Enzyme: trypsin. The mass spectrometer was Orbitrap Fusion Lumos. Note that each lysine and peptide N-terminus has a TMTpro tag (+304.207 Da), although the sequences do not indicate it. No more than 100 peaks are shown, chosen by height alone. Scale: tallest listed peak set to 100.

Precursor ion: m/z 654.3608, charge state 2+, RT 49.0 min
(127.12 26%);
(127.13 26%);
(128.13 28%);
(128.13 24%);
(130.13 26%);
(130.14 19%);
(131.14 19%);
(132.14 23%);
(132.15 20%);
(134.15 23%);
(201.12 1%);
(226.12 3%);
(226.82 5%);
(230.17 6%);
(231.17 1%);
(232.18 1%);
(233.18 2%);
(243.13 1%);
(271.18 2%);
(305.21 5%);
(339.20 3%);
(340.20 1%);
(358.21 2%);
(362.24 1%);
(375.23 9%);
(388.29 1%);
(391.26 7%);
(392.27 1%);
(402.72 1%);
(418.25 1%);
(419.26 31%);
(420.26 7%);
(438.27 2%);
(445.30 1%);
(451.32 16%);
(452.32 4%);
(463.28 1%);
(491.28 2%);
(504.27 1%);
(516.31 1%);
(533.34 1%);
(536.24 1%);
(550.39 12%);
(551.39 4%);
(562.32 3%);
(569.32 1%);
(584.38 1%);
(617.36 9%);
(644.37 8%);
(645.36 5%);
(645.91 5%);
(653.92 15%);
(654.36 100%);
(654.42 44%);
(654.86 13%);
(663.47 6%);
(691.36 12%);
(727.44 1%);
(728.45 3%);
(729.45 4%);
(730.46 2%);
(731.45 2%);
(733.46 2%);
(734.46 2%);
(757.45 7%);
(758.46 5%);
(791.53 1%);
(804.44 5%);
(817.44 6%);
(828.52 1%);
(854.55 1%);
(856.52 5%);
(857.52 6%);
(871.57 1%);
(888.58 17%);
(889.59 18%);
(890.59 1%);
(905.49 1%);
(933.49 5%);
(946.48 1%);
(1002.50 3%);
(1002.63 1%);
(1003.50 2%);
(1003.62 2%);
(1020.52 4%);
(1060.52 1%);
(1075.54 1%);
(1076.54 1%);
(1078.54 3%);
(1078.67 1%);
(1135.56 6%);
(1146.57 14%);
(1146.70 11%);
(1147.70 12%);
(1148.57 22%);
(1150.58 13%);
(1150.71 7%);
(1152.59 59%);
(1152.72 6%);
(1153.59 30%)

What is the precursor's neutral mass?
First m/z − 1.00728, then × 2: 1306.707 Da.

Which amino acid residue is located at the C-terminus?
Residue: arginine (R).

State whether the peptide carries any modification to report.
No modification to report.

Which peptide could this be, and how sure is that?
GEAEIESIR (99%)

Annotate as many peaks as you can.
127.12 (reporter ion) | 127.13 (reporter ion) | 128.13 (reporter ion) | 128.13 (reporter ion) | 130.13 (reporter ion) | 130.14 (reporter ion) | 131.14 (reporter ion) | 132.14 (reporter ion) | 132.15 (reporter ion) | 134.15 (reporter ion) | 271.18 (y2-NH3) | 305.21 (intact tag) | 358.21 (y3-NH3) | 362.24 (b1) | 375.23 (y3) | 463.28 (a2) | 491.28 (b2) | 504.27 (y4) | 562.32 (b3) | 617.36 (y5) | 645.36 (precursor-H2O^2) | 654.36 (precursor^2) | 654.86 (precursor^2 iso1) | 691.36 (b4) | 804.44 (b5) | 817.44 (y7) | 905.49 (a6) | 933.49 (b6) | 946.48 (y8) | 1002.50 (b7-H2O) | 1020.52 (b7)

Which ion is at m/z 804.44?
For m/z 804.44, the assignment is b5: the first 5 residues (GEAEI), charge 1+.

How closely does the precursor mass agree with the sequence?
m/z calculated: 654.3599. Resulting error: +1.3 ppm.